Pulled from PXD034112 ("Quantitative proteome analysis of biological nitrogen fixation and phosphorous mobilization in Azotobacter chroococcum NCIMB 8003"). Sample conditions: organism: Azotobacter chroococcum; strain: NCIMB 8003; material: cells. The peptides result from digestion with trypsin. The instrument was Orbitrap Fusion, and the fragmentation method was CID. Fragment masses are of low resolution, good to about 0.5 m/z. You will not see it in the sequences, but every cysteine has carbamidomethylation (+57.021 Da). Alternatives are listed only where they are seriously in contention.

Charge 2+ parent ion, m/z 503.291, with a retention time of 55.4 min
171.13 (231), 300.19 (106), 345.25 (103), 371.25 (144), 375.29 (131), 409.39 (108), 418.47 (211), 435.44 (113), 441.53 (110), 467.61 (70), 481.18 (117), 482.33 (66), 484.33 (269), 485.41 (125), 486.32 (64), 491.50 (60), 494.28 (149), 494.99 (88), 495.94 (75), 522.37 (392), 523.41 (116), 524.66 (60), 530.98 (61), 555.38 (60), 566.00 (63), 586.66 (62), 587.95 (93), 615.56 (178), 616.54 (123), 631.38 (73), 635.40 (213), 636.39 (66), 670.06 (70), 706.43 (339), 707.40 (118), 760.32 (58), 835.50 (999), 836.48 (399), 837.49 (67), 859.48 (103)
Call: AVEALFEVK
Probability correct: 99%
Modified residues: none
Calculated monoisotopic mass: 1004.5542 Da
Bonds covered: 7 of 8
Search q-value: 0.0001
Measured neutral mass: 1004.567 Da
Marked peaks: 375.29 (y3), 522.37 (y4), 635.40 (y5), 706.43 (y6), 835.50 (y7), 418.47 (y7^2+), 171.13 (b2), 300.19 (b3), 371.25 (b4), 484.33 (b5), 631.38 (b6), 760.32 (b7), 859.48 (b8), 409.39 (y7-H2O^2+), 494.28 (precursor-H2O^2+), 523.41 (y4 isotope), 636.39 (y5 isotope), 707.40 (y6 isotope), 836.48 (y7 isotope)